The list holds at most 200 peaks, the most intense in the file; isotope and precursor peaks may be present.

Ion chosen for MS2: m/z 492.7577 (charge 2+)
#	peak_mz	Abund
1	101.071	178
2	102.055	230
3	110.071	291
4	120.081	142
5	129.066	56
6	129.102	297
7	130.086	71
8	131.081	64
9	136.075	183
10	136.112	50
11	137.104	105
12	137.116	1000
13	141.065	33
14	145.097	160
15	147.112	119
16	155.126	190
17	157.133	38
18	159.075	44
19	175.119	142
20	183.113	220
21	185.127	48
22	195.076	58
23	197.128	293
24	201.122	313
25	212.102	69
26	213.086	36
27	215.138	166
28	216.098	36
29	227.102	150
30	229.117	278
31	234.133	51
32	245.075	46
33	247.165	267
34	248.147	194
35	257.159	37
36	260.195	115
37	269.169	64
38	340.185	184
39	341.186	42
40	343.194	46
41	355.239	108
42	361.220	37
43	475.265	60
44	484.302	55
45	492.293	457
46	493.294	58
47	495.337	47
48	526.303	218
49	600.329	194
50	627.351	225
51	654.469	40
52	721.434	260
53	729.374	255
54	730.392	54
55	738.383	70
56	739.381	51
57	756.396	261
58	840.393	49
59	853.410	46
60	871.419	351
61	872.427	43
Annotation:
mz,ion
155.126,y_1
355.239,y_3
526.303,y_5
627.351,y_6
756.396,y_7
871.419,y_8
229.117,b_2
137.116,y_1-H2O
738.383,y_7-H2O
853.410,y_8-H2O
201.122,a_2
102.055,E immonium
739.381,y_7-H2O M+1
872.427,y_8 M+1
Candidate: LDETGNSLK(+8) (0.99)
Monoisotopic mass: 983.5015 Da
Explained intensity: 37%
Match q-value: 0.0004
Species: Homo sapiens
Order not fixed by the main ion series: G5-N6, S7-L8

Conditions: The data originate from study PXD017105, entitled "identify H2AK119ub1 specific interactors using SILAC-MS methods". This one is from Homo sapiens. Peptides were produced with trypsin as the protease. Acquired on Q Exactive with HCD.